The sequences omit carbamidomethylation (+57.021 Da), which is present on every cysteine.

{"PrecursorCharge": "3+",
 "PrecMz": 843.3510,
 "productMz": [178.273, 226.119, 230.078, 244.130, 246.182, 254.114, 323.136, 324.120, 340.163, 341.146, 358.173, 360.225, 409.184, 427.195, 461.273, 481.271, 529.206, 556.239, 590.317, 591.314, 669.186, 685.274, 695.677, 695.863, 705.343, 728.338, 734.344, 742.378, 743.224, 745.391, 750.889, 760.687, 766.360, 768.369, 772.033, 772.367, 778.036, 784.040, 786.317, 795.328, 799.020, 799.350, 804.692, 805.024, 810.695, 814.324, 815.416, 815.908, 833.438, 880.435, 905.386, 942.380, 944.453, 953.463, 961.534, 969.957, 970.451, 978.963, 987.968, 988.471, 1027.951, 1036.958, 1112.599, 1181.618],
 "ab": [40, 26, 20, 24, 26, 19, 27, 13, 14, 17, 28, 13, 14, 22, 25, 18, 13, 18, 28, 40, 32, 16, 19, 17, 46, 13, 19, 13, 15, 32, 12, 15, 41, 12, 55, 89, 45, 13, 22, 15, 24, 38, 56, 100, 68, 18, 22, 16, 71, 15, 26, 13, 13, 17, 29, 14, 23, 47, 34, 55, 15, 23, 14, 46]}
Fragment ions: {"b2": 230.078, "y2": 246.182, "b3-H2O": 340.163, "b3-NH3": 341.146, "b3": 358.173, "y3": 360.225, "b4-H3PO4": 427.195, "y4": 461.273, "y8²⁺": 481.271, "b5-H3PO4": 556.239, "y5": 590.317, "b6-H3PO4": 685.274, "y13-H3PO4²⁺": 695.863, "y6": 705.343, "precursor-H3PO4³⁺": 810.695, "b7-H3PO4": 814.324, "y7": 833.438, "b8-H3PO4": 942.380, "y17-H3PO4²⁺": 953.463, "y8": 961.534, "y18-H3PO4²⁺": 1036.958}
Peptide candidates:
  NDKS[Phospho]EEEQSS[Phospho]SSVKKDETNVK, very low
  NDKS[Phospho]EEEQS[Phospho]SSSVKKDETNVK, very low
  NDKS[Phospho]EEEQSSS[Phospho]SVKKDETNVK, very low
  NDKS[Phospho]EEEQSSSS[Phospho]VKKDETNVK, very low
Too few site-determining ions to place the modification firmly.
Observed mass: 2527.031 Da

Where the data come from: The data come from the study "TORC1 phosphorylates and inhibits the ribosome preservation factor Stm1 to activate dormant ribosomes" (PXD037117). Species listed for the study: Saccharomyces cerevisiae and Homo sapiens. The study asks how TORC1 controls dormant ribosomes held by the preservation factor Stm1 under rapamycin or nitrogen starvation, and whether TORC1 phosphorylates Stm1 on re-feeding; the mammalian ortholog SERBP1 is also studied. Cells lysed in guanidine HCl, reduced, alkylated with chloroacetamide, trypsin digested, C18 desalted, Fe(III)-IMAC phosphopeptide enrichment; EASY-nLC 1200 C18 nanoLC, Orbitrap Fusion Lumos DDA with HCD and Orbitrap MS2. Experimental condition: extract: phosphopeptides (Fe(III)-IMAC enrichment). Instrument for these spectra: Orbitrap Fusion Lumos.